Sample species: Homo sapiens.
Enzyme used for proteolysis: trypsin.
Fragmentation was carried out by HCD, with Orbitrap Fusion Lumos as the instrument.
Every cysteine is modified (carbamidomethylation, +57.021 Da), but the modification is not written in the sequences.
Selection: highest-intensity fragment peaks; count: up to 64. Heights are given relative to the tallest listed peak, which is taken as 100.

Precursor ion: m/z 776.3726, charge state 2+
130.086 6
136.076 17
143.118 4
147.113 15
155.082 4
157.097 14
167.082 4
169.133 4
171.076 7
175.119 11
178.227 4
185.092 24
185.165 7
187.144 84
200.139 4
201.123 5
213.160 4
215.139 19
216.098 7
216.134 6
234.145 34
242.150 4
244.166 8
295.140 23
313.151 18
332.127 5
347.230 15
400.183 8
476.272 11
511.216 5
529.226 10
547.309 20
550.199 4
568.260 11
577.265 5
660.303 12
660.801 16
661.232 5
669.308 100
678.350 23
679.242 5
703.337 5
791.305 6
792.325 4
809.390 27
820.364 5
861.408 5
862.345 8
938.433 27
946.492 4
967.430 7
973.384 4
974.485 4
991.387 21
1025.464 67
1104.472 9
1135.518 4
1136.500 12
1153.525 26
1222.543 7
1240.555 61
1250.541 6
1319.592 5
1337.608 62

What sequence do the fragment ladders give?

Precursor: m/z 776.3726; charge: 2+; neutral mass: 1550.731 Da.

The y ladder begins at 19.018 (water plus a proton) and is read from the C-terminus:
y1 147.113: +128.095 = K
y2 234.145: +87.032 = S
y3 347.230: +113.085 = L/I
y4 476.272: +129.042 = E
y5 547.309: +71.037 = A
y6 678.350: +131.041 = M
y7 809.390: +131.040 = M
y8 938.433: +129.043 = E
y9 1025.464: +87.031 = S
y10 1153.525: +128.061 = Q
y11 1240.555: +87.030 = S
y12 1337.608: +97.053 = P
Step from the last y ion to MH+: 214.13 = a gap that may be L/I + T (this step gives no order)

These steps get as far as [214.13]PSQSEMMAELSK, leaving the gaps open. Read L as L or I.

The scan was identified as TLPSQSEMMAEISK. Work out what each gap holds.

214.13 = TL (calculated 214.132)
The peptide's calculated mass is 1550.732 Da.

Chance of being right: 0.99
Annotated peaks:
130.086,y1-NH3
147.113,y1
157.097,int PS-CO
167.082,int PS-H2O
185.092,int PS
187.144,a2
201.123,int IS
215.139,b2
216.098,int SQ
216.134,y2-H2O
234.145,y2
295.140,int PSQ-H2O
313.151,int PSQ
332.127,int MAE
347.230,y3
400.183,int PSQS
476.272,y4
529.226,int PSQSE
547.309,y5
568.260,y10-H2O²⁺
577.265,y10²⁺
660.303,y12-H2O²⁺
660.801,y12-NH3²⁺
669.308,y12²⁺
678.350,y6
809.390,y7
938.433,y8
1025.464,y9
1135.518,y10-H2O
1136.500,y10-NH3
1153.525,y10
1222.543,y11-H2O
1240.555,y11
1319.592,y12-H2O
1337.608,y12